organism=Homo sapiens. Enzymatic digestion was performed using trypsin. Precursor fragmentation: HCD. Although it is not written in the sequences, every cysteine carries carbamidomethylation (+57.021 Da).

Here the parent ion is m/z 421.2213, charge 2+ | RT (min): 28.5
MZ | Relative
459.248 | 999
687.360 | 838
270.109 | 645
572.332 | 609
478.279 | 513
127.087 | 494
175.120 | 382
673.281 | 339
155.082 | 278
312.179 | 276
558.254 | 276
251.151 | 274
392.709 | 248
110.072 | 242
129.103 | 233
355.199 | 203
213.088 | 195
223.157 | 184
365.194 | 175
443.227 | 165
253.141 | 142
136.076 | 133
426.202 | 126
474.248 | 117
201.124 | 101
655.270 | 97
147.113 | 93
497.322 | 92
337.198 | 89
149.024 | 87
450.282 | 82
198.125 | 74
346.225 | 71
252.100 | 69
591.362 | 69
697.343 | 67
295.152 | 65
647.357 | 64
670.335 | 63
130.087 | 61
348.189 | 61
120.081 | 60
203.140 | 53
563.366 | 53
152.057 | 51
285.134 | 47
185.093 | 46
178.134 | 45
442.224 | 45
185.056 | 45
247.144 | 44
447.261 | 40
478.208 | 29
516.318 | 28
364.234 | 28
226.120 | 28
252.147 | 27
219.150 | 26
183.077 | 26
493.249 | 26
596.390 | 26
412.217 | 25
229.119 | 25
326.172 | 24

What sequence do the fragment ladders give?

The precursor's neutral mass is 840.428 Da, given m/z 421.2213 and charge 2+.

Starting from water plus a proton (19.018), the y series reads from the C-terminus:
y1 175.120: +156.102 = R
y2 312.179: +137.059 = H
y3 459.248: +147.069 = F
y4 572.332: +113.084 = L/I
y5 687.360: +115.028 = D
From the final y ion to the whole peptide (MH+): 154.08 = perhaps G + P (order unknown)

For the b series, read from the N-terminus and start from a proton (1.007):
b2 155.082: +154.075 = perhaps G + P (order unknown)
b3 270.109: +115.027 = D

What the steps support is [154.075 Da]DLFHR; they leave the rest open. L = Leu or Ile.

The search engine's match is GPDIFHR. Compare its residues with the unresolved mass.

GP accounts for the 154.075 gap (calc. 154.074).
The peptide's calculated mass is 840.424 Da.

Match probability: 99%
Assigned peaks:
110.072  immonium H
120.081  immonium F
127.087  a2
155.082  b2
175.120  y1
185.093  PD-CO internal
201.124  DI-CO internal
213.088  PD internal
229.119  DI internal
252.100  b3-H2O
270.109  b3
285.134  FH internal
295.152  y2-NH3
312.179  y2
326.172  PDI internal
392.709  y6++
412.217  precursor-H2O++
442.224  y3-NH3
459.248  y3
572.332  y4
670.335  y5-NH3
687.360  y5